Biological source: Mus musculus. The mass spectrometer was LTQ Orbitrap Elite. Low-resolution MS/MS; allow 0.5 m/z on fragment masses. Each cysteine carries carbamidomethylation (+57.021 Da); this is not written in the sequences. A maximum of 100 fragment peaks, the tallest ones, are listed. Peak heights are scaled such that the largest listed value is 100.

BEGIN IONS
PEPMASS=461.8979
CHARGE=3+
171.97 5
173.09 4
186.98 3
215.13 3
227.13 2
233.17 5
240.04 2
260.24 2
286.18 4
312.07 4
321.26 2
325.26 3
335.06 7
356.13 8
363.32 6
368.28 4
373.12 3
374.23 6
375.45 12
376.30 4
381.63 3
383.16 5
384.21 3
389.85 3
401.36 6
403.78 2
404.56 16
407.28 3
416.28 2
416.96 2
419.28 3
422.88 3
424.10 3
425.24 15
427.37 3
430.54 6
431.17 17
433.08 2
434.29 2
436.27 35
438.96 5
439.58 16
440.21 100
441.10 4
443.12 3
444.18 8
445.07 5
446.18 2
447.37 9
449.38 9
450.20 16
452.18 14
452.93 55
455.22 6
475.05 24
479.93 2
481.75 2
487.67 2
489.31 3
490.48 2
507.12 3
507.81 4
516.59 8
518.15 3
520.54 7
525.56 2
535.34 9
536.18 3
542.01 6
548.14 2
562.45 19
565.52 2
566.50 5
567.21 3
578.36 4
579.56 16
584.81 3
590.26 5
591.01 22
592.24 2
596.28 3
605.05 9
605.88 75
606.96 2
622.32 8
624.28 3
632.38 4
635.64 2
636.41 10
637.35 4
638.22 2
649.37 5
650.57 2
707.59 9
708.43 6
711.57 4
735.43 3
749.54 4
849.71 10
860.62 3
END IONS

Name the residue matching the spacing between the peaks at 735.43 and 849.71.
It works out to 114.28, which fits asparagine (N) (residue mass 114.04).

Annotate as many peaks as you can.
* 436.27 = y3 +TCR
* 535.34 = y4 +V
* 649.37 = y5 +N
* 439.58 = y7^2 +DL
* 622.32 = b5
* 735.43 = b6 +L
* 849.71 = b7 +N
* 425.24 = b7^2
* 475.05 = b8^2 +V
* 516.59 = b9-H2O^2
* 536.18 = y4 isotope

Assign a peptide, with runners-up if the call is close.
HQQIDLNVTCR
Probability: 0.99
Next best: -

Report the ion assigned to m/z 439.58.
The ion at m/z 439.58 is y7^2, corresponding to the last 7 residues (DLNVTCR), charge 2+.

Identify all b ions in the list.
b5, b6, b7 and b8.

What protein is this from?
CD44 antigen (Cd44, P15379), residues 21 to 31.